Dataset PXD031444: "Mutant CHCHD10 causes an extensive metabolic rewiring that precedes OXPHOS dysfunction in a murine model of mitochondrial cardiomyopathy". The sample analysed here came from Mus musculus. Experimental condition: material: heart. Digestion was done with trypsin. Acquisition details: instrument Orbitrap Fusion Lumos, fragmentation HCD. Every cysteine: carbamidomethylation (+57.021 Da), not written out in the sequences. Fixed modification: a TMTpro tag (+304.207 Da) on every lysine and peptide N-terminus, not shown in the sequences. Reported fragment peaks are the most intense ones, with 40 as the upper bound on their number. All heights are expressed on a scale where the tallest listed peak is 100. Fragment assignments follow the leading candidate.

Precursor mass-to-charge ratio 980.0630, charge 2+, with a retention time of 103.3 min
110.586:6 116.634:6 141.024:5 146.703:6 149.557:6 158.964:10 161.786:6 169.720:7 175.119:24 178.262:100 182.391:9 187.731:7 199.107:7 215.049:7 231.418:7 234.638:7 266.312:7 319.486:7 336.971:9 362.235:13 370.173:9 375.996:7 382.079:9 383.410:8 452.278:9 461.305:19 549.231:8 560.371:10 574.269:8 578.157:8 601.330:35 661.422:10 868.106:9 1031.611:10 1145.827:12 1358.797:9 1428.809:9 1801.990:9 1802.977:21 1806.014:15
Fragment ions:
- 175.119: y1+
- 601.330: y5+
- 362.235: b1+
- 461.305: b2+
- 560.371: b3+
- 661.422: b4+
- 1031.611: b7+
- 1358.797: b10+
- 370.173: y3-NH3+
Proposed peptide: GVVTIEQIVDTLPDR
Confidence: very strong, 99%
Other candidates: n/a
Elemental formula: C80[13C]7H148N20[15N]2O28 | Monoisotopic mass: 1958.1009 Da | Error: +5.4 ppm | Matched intensity: 29% | Observed mass: 1958.111 Da | Order not fixed by the main ion series: I5-Q7, I8-D10, T11-D14